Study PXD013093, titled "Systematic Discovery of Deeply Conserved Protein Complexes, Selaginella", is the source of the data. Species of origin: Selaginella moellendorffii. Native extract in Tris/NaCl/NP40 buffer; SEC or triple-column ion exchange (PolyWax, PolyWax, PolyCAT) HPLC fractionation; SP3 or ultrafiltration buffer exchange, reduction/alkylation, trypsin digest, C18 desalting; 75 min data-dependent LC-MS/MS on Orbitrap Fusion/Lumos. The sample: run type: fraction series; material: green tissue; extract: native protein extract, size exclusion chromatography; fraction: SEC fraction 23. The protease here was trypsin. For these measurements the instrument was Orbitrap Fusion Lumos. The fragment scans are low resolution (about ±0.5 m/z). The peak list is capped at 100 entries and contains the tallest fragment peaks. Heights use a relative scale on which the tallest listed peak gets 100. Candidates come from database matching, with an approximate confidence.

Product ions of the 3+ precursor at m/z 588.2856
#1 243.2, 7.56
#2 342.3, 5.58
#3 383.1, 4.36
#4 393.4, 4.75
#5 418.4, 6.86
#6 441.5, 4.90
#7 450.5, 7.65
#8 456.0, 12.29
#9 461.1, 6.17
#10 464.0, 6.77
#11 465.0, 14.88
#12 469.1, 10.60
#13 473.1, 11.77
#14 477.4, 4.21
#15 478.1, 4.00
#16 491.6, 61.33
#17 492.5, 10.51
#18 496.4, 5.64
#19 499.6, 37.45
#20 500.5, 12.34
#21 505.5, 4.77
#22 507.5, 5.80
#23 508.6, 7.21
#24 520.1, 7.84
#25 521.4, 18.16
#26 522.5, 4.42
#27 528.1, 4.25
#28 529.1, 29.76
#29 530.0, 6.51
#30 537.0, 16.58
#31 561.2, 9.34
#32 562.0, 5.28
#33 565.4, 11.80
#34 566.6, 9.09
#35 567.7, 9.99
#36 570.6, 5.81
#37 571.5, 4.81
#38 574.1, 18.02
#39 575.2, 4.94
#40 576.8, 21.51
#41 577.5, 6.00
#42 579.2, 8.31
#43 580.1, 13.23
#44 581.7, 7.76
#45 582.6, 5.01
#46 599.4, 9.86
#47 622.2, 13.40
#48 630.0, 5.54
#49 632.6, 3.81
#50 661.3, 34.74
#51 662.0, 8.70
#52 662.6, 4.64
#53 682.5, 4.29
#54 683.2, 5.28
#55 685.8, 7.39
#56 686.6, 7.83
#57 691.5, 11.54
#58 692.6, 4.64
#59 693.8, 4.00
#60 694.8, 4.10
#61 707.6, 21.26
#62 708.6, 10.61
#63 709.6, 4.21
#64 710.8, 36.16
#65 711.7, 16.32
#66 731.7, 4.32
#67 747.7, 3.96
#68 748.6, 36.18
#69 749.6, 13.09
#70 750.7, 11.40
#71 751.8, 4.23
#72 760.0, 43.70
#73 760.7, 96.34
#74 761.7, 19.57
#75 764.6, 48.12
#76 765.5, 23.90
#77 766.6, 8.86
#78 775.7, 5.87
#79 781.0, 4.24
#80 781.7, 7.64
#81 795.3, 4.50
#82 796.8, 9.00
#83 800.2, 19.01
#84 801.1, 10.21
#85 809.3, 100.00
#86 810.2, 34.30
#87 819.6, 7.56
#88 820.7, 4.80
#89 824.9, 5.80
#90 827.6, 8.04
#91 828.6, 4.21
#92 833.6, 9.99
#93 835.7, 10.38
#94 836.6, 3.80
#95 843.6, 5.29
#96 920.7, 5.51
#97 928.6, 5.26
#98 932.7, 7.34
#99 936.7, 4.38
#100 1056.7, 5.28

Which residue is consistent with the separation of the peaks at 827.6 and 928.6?
Subtraction gives 101.0, which matches the residue mass of threonine (T) (101.0).

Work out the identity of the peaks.
y3	393.4
y4	521.4
y5	707.6
y6	764.6
y7	835.7
y7++	418.4
y8	936.7
y8++	469.1
b4	496.4
b7	827.6
b8	928.6
b8++	465.0
b10	1056.7
b10++	529.1
b11++	622.2
b14++	809.3
b5-H2O	565.4
b8-H2O++	456.0
b9-H2O++	491.6
b14-H2O++	800.2
y4 isotope	522.5
y5 isotope	708.6
y6 isotope	765.5
b7 isotope	828.6
y7 isotope	836.6

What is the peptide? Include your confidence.
HNMLSPFTAGWQM[+15.9949]VK
Assignment confidence: high
Other candidates: none close

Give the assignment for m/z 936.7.
What appears at m/z 936.7 is y8, namely the last 8 residues (TAGWQMVK), charge 1+.

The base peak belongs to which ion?
You are looking at b14++ at m/z 809.3, which corresponds to the first 14 residues (HNMLSPFTAGWQMV), charge 2+.